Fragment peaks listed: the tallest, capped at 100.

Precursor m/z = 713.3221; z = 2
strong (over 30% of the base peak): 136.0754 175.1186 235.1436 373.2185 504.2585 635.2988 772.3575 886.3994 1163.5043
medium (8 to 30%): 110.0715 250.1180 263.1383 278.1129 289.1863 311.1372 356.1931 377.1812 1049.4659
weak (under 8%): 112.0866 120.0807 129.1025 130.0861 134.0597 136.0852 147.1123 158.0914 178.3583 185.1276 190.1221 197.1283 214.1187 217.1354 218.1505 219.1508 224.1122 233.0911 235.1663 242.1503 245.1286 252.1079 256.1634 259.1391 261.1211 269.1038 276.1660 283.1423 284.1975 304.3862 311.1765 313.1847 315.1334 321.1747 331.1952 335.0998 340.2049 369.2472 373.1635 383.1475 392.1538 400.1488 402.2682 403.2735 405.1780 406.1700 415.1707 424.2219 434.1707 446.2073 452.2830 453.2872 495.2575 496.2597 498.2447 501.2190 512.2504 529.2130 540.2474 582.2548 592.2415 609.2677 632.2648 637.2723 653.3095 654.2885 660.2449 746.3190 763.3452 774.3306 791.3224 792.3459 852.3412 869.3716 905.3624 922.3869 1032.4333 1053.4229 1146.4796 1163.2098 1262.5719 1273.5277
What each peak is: [(136.0754, "immonium Y"), (235.1436, "a2"), (373.2185, "y3"), (1163.5043, "y9"), (635.2988, "y5"), (772.3575, "y6"), (175.1186, "y1"), (886.3994, "y7"), (504.2585, "y4"), (263.1383, "b2"), (377.1812, "b3"), (1049.4659, "y8"), (250.1180, "internal NY-CO"), (110.0715, "immonium H"), (278.1129, "internal NY"), (356.1931, "y3-NH3"), (1146.4796, "y9-NH3"), (214.1187, "internal VN"), (922.3869, "b7"), (869.3716, "y7-NH3"), (392.1538, "internal NYN"), (252.1079, "internal NH"), (276.1660, "y2"), (1053.4229, "b8"), (512.2504, "a4"), (269.1038, "internal HM"), (112.0866, "immonium R-NH3"), (158.0914, "y1-NH3"), (1032.4333, "y8-NH3"), (582.2548, "y9²⁺"), (529.2130, "internal NYNH"), (1262.5719, "y10"), (415.1707, "internal YNH"), (224.1122, "internal NH-CO"), (540.2474, "b4"), (383.1475, "internal NHM"), (654.2885, "b5"), (259.1391, "y2-NH3"), (905.3624, "b7-NH3"), (245.1286, "b2-H2O"), (400.1488, "internal HMM")]
Proposed sequence: YVNYNHMMPTR, almost certain
PTMs: none; Formula: C62H92N18O17S2; Precursor error: -2.3 ppm; Share of listed intensity explained: 79%; Cleavages seen: 10 of 10; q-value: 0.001; Residues the ladder does not order: none

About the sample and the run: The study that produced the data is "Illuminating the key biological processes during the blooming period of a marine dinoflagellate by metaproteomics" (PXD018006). Source organism: Prorocentrum donghaiense. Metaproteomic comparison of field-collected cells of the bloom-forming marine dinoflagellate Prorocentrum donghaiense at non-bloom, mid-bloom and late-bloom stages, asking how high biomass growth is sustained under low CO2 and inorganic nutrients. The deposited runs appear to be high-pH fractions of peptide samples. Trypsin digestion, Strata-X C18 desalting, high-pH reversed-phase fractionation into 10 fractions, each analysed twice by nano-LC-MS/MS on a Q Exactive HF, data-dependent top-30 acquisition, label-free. Sample conditions: material: cells (field phytoplankton); setting: coastal sea, dinoflagellate bloom area; extract: tryptic peptides, high-pH reversed-phase fraction. The digesting enzyme was trypsin. The instrument was Q Exactive HF, and the fragmentation method was HCD.